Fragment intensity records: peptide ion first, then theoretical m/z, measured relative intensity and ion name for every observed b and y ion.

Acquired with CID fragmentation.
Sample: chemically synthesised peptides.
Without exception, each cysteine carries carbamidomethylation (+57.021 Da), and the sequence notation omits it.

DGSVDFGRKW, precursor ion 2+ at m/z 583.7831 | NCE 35
pic 173.056 intensité 1 <b2>
pic 205.097 intensité 2 <y1>
pic 260.088 intensité 7 <b3>
pic 333.192 intensité 2 <y2>
pic 347.195 intensité 4 <y5++>
pic 359.156 intensité 3 <b4>
pic 404.709 intensité 5 <y6++>
pic 417.691 intensité 1 <b8++>
pic 454.243 intensité 12 <y7++>
pic 474.183 intensité 8 <b5>
pic 481.738 intensité 2 <b9++>
pic 489.293 intensité 9 <y3>
pic 497.759 intensité 9 <y8++>
pic 526.270 intensité 100 <y9++>
pic 546.315 intensité 13 <y4>
pic 621.251 intensité 1 <b6>
pic 678.273 intensité 1 <b7>
pic 693.383 intensité 44 <y5>
pic 808.410 intensité 35 <y6>
pic 834.374 intensité 5 <b8>
pic 907.478 intensité 5 <y7>
pic 962.469 intensité 10 <b9>
pic 994.510 intensité 1 <y8>
pic 1051.532 intensité 1 <y9>

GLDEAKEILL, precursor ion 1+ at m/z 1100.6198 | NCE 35
pic 358.270 intensité 1 <y3>
pic 415.182 intensité 1 <b4>
pic 486.219 intensité 5 <b5>
pic 487.313 intensité 1 <y4>
pic 614.314 intensité 9 <b6>
pic 615.408 intensité 5 <y5>
pic 686.445 intensité 6 <y6>
pic 743.357 intensité 23 <b7>
pic 815.487 intensité 4 <y7>
pic 856.441 intensité 78 <b8>
pic 930.514 intensité 2 <y8>
pic 969.525 intensité 100 <b9>

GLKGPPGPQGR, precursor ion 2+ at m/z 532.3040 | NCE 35
pic 171.113 intensité 1 <b2>
pic 175.119 intensité 1 <y1>
pic 227.145 intensité 1 <b5++>
pic 232.140 intensité 2 <y2>
pic 299.208 intensité 4 <b3>
pic 304.182 intensité 1 <b7++>
pic 306.167 intensité 1 <y6++>
pic 352.708 intensité 1 <b8++>
pic 354.693 intensité 9 <y7++>
pic 356.229 intensité 23 <b4>
pic 360.199 intensité 1 <y3>
pic 383.204 intensité 2 <y8++>
pic 445.248 intensité 1 <b10++>
pic 447.251 intensité 62 <y9++>
pic 453.282 intensité 3 <b5>
pic 457.252 intensité 3 <y4>
pic 503.793 intensité 4 <y10++>
pic 514.273 intensité 13 <y5>
pic 550.335 intensité 1 <b6>
pic 607.356 intensité 2 <b7>
pic 611.326 intensité 11 <y6>
pic 704.409 intensité 1 <b8>
pic 708.379 intensité 56 <y7>
pic 765.400 intensité 100 <y8>
pic 832.468 intensité 2 <b9>
pic 889.489 intensité 1 <b10>
pic 893.495 intensité 2 <y9>